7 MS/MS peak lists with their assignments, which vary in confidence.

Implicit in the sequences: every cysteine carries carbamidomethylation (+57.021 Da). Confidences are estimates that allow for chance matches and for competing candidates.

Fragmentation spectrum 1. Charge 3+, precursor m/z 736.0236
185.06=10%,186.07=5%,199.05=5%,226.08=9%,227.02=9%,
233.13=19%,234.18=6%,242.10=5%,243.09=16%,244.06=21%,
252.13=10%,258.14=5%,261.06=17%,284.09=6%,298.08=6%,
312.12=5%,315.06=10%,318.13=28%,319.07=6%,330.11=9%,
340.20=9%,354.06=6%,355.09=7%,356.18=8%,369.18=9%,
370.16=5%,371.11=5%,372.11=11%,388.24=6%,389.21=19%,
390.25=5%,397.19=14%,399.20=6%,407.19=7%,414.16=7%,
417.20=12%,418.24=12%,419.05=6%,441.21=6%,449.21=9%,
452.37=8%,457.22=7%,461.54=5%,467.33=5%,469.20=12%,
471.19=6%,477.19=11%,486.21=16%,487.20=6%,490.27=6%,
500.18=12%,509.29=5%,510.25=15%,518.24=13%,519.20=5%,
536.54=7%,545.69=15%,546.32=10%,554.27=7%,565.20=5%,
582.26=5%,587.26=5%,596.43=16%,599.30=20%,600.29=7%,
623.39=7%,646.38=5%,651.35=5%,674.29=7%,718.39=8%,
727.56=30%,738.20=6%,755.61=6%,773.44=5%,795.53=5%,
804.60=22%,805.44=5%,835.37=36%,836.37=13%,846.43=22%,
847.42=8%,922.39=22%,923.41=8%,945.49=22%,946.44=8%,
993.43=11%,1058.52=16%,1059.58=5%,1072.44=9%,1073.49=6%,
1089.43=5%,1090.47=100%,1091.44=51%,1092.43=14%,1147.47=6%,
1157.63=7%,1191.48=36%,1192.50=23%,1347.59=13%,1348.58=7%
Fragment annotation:
- y1 +R[Label:13C(6)15N(4)], 185.06
- y2 +G, 242.10
- y4 +SQ, 457.22
- y6 +GH, 651.35
- y8 +PS, 835.37
- y8++, 418.24
- y9 +S, 922.39
- y10 +A, 993.43
- y11 +P, 1090.47
- y11++, 545.69
- y12 +T, 1191.48
- y12++, 596.43
- y14 +GV, 1347.59
- y14++, 674.29
- y16++ +PY, 804.60
- b2 +DQ, 244.06
- b3 +Q, 372.11
- b4 +N, 486.21
- b5 +L, 599.30
- y11-H2O, 1072.44
- b2-H2O, 226.08
- b3-H2O, 354.06
- b3-NH3, 355.09
- b4-NH3, 469.20
- b5-NH3, 582.26
- b4 isotope, 487.20
- b5 isotope, 600.29
- y8 isotope, 836.37
- y9 isotope, 923.41
- y11 isotope, 1091.44
- y12 isotope, 1192.50
- y14 isotope, 1348.58
Proposed sequence: DQQNLPYGVTPASPSGHSQGR[Label:13C(6)15N(4)] 99%
Calculated mass: 2205.0438 Da; Error: +2.3 ppm; From protein: Serine/threonine-protein kinase MARK2 (MARK2, Q7KZI7); Residues whose order the peaks leave open: D1-Q2, P6-Y7, G8-V9, P14-S15, G16-H17, S18-Q19

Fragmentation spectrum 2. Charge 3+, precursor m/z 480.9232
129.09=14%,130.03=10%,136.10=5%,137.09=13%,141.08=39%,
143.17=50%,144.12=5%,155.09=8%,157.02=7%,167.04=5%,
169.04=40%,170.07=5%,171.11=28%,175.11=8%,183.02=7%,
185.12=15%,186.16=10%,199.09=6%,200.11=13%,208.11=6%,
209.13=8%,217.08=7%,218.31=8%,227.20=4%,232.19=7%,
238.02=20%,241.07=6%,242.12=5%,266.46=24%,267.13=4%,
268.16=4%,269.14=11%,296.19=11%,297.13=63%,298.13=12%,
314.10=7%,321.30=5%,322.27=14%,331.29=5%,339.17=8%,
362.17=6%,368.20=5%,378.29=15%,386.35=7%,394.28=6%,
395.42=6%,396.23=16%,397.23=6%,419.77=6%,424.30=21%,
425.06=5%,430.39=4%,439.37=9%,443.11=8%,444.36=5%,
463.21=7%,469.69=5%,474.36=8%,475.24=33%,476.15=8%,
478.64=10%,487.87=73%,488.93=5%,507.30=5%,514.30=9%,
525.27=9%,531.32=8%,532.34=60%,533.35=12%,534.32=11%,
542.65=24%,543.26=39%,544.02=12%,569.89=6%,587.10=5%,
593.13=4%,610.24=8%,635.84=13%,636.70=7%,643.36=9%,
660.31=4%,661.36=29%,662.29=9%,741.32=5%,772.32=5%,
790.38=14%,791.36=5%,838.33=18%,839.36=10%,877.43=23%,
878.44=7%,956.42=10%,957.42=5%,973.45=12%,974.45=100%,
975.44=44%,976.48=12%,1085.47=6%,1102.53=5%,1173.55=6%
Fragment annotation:
- y1 +K[Label:13C(6)15N(2)], 155.09
- y2 +R[Label:13C(6)15N(4)], 321.30
- y3 +G, 378.29
- y5 +GP, 532.34
- y6 +E, 661.36
- y7 +E, 790.38
- y8 +S, 877.43
- y8++, 439.37
- y9 +P, 974.45
- y9++, 487.87
- y11 +AQ, 1173.55
- y12++ +P, 635.84
- y12+++, 424.30
- b2 +VA, 171.11
- b3 +P, 268.16
- b4 +A, 339.17
- y1-H2O, 137.09
- y5-H2O, 514.30
- y6-H2O, 643.36
- a2, 143.17
- y5 isotope, 533.35
- y6 isotope, 662.29
- y7 isotope, 791.36
- y8 isotope, 878.44
- y9 isotope, 975.44
Proposed sequence: VAPAQPSEEGPGR[Label:13C(6)15N(4)]K[Label:13C(6)15N(2)] 99%
Calculated mass: 1439.7488 Da; Error: -0.7 ppm; From protein: Eukaryotic translation initiation factor 4B (EIF4B, P23588); Residues whose order the peaks leave open: V1-A2, G10-P11

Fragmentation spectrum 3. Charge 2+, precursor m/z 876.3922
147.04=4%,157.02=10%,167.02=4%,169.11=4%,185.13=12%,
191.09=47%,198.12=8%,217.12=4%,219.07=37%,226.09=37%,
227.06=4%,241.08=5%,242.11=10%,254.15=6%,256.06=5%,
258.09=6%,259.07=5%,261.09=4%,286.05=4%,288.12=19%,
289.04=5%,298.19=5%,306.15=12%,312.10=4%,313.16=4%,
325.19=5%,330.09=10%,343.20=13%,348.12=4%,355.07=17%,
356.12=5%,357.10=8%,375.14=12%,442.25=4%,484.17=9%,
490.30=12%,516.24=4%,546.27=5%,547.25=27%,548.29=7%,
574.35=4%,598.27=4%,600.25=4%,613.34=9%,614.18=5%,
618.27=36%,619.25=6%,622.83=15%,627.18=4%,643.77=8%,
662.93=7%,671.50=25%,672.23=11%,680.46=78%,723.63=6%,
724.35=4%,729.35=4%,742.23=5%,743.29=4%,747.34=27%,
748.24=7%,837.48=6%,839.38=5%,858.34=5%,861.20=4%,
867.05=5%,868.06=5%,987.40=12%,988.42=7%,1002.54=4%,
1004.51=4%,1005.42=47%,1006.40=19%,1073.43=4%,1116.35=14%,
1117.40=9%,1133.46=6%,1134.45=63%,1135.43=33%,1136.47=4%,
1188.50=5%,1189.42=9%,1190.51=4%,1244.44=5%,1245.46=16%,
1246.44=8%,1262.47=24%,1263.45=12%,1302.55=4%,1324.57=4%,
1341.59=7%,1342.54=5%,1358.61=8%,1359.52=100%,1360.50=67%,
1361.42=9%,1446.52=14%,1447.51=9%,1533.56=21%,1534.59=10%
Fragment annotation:
- y1 +R[Label:13C(6)15N(4)], 185.13
- y2 +G, 242.11
- y3 +T, 343.20
- y5 +GF, 547.25
- y9, 1005.42
- y10 +E, 1134.45
- y12 +PQ, 1359.52
- y12++, 680.46
- y13 +S, 1446.52
- y14 +S, 1533.56
- b2 +AF, 219.07
- b3 +S, 306.15
- y1-H2O, 167.02
- y3-H2O, 325.19
- y11-H2O++, 622.83
- y12-H2O, 1341.59
- y12-H2O++, 671.50
- b3-H2O, 288.12
- b4-H2O, 375.14
- b11-NH3, 1188.50
- a2, 191.09
- y4 or b5, 490.30
- y6 or b6, 618.27
- y7 or b7, 747.34
- b9-H2O or y9-H2O, 987.40
- b10-H2O or y10-H2O, 1116.35
- b12-NH3 or y11-NH3, 1245.46
- y11 or b12, 1262.47
- y5 isotope, 548.29
- y9 isotope, 1006.40
- y10 isotope, 1135.43
- y12 isotope, 1360.50
- y13 isotope, 1447.51
- y14 isotope, 1534.59
Proposed sequence: AFSSPQEEEEAGFTGR[Label:13C(6)15N(4)] 99%
Calculated mass: 1750.7674 Da; Error: +1.4 ppm; From protein: Elongin-A (ELOA, Q14241); Residues whose order the peaks leave open: A1-F2, P5-Q6, E8-A11, G12-F13

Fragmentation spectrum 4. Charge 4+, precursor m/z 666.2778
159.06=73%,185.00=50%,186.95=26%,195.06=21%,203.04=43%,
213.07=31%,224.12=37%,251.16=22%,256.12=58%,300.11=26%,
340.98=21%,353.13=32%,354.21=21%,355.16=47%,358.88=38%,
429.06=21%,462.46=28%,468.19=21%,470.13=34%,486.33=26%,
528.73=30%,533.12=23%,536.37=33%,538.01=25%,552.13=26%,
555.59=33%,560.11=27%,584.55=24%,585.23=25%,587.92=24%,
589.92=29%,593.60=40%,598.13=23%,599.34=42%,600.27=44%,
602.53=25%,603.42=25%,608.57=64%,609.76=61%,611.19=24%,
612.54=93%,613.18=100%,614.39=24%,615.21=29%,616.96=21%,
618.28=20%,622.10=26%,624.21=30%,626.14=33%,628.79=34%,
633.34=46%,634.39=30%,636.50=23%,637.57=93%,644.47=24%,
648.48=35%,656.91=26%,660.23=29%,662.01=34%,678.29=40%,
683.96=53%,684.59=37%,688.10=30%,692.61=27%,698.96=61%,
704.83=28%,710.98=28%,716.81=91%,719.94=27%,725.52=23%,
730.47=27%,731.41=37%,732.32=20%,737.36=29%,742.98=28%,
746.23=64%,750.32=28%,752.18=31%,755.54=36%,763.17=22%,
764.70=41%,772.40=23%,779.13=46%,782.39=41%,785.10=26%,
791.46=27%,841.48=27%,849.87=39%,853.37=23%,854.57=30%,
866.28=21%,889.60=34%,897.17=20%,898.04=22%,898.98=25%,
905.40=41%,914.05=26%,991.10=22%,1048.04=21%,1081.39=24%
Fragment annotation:
- y2 +TK[Label:13C(6)15N(2)], 256.12
- y3 +V, 355.16
- y4 +D, 470.13
- y5 +E, 599.34
- y14++, 849.87
- y16+++ +ED, 648.48
- y8-H3PO4, 853.37
- y17-H3PO4++, 991.10
- b8-H3PO4, 866.28
- b18-H3PO4++, 1048.04
- a2, 203.04
- b3-H2O or y5++, 300.11
- y7-H3PO4 or y19+++, 782.39
- parent-H2O++++, 662.01
Proposed sequence: ETSVS[Phospho]K[Label:13C(6)15N(2)]EDTDHEEK[Label:13C(6)15N(2)]AS[Phospho]NEDVTK[Label:13C(6)15N(2)] 40%; or ETS[Phospho]VSK[Label:13C(6)15N(2)]EDTDHEEK[Label:13C(6)15N(2)]AS[Phospho]NEDVTK[Label:13C(6)15N(2)] 35%; or ET[Phospho]SVSK[Label:13C(6)15N(2)]EDTDHEEK[Label:13C(6)15N(2)]AS[Phospho]NEDVTK[Label:13C(6)15N(2)] 15%
The site of the modification is ambiguous.
From protein: PC4 and SFRS1-interacting protein (PSIP1, O75475)

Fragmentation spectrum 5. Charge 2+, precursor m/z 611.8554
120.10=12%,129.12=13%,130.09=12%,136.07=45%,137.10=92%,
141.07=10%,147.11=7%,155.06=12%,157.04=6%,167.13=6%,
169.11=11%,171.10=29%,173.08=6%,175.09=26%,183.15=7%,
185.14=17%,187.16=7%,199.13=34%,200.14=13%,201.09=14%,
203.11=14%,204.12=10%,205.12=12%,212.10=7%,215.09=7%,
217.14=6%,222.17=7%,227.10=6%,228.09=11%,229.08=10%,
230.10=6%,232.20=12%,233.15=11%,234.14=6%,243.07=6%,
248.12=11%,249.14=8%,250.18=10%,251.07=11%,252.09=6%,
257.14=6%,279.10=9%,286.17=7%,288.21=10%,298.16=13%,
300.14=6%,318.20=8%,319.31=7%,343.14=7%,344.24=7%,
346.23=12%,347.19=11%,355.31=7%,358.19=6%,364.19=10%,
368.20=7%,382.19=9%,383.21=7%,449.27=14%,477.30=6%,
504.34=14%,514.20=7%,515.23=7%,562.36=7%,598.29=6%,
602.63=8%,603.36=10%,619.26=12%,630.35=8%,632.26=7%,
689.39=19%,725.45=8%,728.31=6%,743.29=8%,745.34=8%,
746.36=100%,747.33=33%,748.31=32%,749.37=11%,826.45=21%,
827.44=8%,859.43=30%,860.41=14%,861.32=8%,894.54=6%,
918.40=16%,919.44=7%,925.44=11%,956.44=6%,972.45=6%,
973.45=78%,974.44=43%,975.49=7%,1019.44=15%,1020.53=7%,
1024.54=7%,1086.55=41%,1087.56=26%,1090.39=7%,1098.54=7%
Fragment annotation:
- y1 +R[Label:13C(6)15N(4)], 185.14
- y6, 632.26
- y7 +G, 689.39
- y8 +G, 746.36
- y9 +I, 859.43
- y10 +N, 973.45
- y11 +L, 1086.55
- b2 +K[Label:13C(6)15N(2)]L, 250.18
- b3 +N, 364.19
- b4 +I, 477.30
- y1-H2O, 167.13
- y8-H2O, 728.31
- y10-NH3, 956.44
- b2-H2O, 232.20
- b3-H2O, 346.23
- b7-H2O, 630.35
- a2, 222.17
- a4, 449.27
- immonium Y, 136.07
- y8 isotope, 747.33
- y9 isotope, 860.41
- y10 isotope, 974.44
- y11 isotope, 1087.56
Proposed sequence: K[Label:13C(6)15N(2)]LNIGGGGLGYR[Label:13C(6)15N(4)] 99%
Calculated mass: 1221.6949 Da; Error: +1.1 ppm; From protein: ATP-dependent RNA helicase DDX42 (DDX42, Q86XP3); Residues whose order the peaks leave open: G7-Y11

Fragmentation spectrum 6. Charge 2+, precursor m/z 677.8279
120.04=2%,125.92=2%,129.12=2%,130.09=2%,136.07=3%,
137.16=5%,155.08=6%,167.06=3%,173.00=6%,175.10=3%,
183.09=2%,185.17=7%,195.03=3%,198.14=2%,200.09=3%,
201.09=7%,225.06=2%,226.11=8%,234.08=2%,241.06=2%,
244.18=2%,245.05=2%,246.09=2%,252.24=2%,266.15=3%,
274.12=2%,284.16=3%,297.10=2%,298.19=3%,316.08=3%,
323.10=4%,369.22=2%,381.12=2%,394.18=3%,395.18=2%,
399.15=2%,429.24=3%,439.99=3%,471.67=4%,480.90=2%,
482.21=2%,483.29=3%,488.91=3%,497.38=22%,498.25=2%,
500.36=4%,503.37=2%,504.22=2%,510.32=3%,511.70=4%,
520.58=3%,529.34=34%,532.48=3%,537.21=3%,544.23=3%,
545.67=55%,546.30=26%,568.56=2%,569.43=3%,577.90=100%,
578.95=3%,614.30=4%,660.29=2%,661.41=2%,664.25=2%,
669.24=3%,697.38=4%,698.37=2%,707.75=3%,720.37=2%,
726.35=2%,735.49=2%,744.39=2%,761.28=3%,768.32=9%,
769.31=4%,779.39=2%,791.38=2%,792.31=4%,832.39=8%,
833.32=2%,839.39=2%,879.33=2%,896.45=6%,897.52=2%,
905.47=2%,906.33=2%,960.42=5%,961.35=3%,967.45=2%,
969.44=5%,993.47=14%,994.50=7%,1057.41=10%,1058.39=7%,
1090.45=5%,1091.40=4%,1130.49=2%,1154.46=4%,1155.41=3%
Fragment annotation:
- y1 +R[Label:13C(6)15N(4)], 185.17
- y2 +M, 316.08
- y3 +L, 429.24
- y4 +A, 500.36
- y5 +N, 614.30
- y6 +M[Oxidation], 761.28
- y7 +A, 832.39
- y8 +Q, 960.42
- y9 +P, 1057.41
- y9++, 529.34
- y10 +P, 1154.46
- y10++, 577.90
- b2 +AE, 201.09
- y1-H2O, 167.06
- y4-NH3, 483.29
- b2-H2O, 183.09
- a2, 173.00
- y7 isotope, 833.32
- y8 isotope, 961.35
- y9 isotope, 1058.39
- y10 isotope, 1155.41
Proposed sequence: AEPPQAM[Oxidation]NALMR[Label:13C(6)15N(4)] 99%
Calculated mass: 1353.6409 Da; Error: +0.3 ppm; From protein: Interleukin enhancer-binding factor 3 (ILF3, Q12906); Residues whose order the peaks leave open: A1-E2

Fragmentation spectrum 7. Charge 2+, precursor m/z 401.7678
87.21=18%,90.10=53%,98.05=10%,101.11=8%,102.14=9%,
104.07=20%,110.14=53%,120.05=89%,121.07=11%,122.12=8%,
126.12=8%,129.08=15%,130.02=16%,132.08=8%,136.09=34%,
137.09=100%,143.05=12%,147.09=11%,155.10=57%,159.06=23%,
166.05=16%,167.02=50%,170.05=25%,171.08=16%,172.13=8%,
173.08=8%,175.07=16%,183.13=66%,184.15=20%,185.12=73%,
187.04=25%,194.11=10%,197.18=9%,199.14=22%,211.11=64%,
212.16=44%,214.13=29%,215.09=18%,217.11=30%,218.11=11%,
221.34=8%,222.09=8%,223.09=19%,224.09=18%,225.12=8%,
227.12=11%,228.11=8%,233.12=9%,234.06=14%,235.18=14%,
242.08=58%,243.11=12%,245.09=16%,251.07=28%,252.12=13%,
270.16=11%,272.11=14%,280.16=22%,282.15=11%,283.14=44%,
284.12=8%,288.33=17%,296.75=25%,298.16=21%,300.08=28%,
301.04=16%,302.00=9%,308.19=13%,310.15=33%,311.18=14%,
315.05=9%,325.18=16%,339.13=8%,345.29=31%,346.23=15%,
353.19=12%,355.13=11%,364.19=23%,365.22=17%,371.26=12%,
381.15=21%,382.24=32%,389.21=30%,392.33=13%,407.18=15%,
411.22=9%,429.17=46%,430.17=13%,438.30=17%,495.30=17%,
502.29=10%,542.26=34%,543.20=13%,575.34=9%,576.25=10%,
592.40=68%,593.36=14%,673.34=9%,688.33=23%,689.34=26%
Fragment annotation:
- y1 +K[Label:13C(6)15N(2)], 155.10
- y2 +G, 212.16
- y3 +A, 283.14
- y4 +V, 382.24
- y5 +L, 495.30
- y6 +P, 592.40
- y7 +P, 689.34
- y7++, 345.29
- b2 +LP, 211.11
- b3 +P, 308.19
- y1-H2O, 137.09
- y6-NH3, 575.34
- b5-H2O, 502.29
- a2, 183.13
- a3, 280.16
- y6 isotope, 593.36
Proposed sequence: LPPLVAGK[Label:13C(6)15N(2)] 99%
Calculated mass: 801.5204 Da; Error: +0.8 ppm; From protein: Major centromere autoantigen B (CENPB, P07199); Residues whose order the peaks leave open: none

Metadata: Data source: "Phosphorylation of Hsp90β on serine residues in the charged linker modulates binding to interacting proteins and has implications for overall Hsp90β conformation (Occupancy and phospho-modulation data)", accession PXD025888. organism=Homo sapiens. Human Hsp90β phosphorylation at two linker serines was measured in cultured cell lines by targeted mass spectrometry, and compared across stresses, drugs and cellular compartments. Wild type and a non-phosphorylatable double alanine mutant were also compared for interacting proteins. The peptides were measured on Orbitrap Fusion. Low-resolution MS/MS; allow 0.5 m/z on fragment masses.